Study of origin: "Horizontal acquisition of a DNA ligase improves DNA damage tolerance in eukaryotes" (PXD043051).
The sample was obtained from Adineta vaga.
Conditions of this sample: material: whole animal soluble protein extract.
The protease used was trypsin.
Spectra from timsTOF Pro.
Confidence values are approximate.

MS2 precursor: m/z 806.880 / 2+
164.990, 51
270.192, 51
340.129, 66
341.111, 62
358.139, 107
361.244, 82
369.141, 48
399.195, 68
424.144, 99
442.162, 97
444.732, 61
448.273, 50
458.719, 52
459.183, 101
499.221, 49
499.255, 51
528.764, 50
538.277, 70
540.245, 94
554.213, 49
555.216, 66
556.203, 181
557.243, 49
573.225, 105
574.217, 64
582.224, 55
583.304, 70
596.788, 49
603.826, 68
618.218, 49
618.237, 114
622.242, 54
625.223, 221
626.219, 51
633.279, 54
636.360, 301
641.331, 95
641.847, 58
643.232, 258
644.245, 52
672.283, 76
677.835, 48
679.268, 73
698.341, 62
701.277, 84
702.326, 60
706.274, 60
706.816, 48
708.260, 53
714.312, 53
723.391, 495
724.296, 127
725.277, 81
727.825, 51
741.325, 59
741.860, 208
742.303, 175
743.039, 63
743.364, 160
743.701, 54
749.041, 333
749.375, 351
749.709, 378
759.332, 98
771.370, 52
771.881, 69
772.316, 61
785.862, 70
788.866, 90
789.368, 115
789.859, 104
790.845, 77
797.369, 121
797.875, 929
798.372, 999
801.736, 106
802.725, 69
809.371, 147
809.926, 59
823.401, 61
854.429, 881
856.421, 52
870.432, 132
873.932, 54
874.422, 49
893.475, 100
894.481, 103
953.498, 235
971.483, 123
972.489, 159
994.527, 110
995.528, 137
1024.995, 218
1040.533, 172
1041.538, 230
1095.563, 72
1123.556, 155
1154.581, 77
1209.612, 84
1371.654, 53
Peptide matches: {"QNDTNSVMSSTSLTK": 0.99}
Modifications: none | Formula: C63H109N19O28S | Share of listed intensity explained: 43% | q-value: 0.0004 | Measured neutral mass: 1611.745 Da | Order taken from the database: Q1-D3, S10-T11, L13-K15
Fragment matches: b3-H2O (340.129) | b3-NH3 (341.111) | b3 (358.139) | y3 (361.244) | b4-NH3 (442.162) | y4 (448.273) | b4 (459.183) | b5-H2O (555.216) | b5-NH3 (556.203) | b5 (573.225) | y6 (636.360) | b6-NH3 (643.232) | y7 (723.391) | b7-H2O (741.325) | b7-NH3 (742.303) | b7 (759.332) | prec-H2O++ (797.875) | prec-NH3++ (798.372) | y8 (854.429) | y9 (953.498) | y10 (1040.533) | y11 (1154.581)